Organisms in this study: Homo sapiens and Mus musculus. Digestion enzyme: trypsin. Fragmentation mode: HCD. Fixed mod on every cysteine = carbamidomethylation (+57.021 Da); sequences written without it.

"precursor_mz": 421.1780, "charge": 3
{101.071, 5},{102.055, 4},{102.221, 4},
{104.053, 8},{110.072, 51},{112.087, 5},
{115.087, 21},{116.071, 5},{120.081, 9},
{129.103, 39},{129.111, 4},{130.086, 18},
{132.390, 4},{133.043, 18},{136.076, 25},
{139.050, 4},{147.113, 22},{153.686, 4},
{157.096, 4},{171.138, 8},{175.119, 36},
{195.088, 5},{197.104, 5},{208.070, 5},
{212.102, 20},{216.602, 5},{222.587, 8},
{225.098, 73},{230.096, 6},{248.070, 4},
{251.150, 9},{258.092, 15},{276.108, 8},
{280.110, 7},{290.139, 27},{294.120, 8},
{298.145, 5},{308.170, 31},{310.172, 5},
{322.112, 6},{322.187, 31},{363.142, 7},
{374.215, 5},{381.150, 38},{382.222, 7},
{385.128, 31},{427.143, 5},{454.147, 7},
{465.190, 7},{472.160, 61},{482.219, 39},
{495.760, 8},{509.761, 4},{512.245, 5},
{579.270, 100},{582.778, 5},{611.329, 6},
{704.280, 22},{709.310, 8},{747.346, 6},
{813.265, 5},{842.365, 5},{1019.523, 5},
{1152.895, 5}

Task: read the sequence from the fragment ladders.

The uncharged mass of the precursor at m/z 421.1780 (3+) is 1260.512 Da.

Take water plus a proton (19.018) as the start and read the y series from the C-terminus:
y1 175.119: +156.101 = R
y2 322.187: +147.068 = F
y3 482.219: +160.032 = C(+57.02)
y4 579.270: +97.051 = P
Gap between the last y ion and the whole peptide (MH+): 682.25 = a gap, not read here

Start at 1.007 (a proton) and follow the b series from the N-terminus:
b2 225.098: +224.091 = a gap, perhaps H + S
b3 385.128: +160.030 = C(+57.02)
b4 472.160: +87.032 = S

Joining the ladders at b 472.160 and y 579.270: 211.10 = a gap, perhaps N + P

Partial sequence: [gap 224.091]CS[gap 211.10]PCFR.

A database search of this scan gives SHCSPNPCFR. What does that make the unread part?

Gap 224.091 -> SH (224.091)
Gap 211.10 -> PN (211.096)
Total: 1260.513 Da calculated, 1260.512 Da from the precursor.

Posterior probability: 99%
Peak assignments:
imm H 110.072
imm R-NH3 112.087
imm F 120.081
imm C(cam) 133.043
y(1)+ 175.119
a(2)+ 197.104
internal PN 212.102
b(2)+ 225.098
internal PC-CO 230.096
internal CS 248.070
internal PC 258.092
b(5)-H2O++ 276.108
y(4)++ 290.139
y(2)+ 322.187
b(3)+ 385.128
b(4)-H2O+ 454.147
y(3)-NH3+ 465.190
b(4)+ 472.160
y(3)+ 482.219
y(4)+ 579.270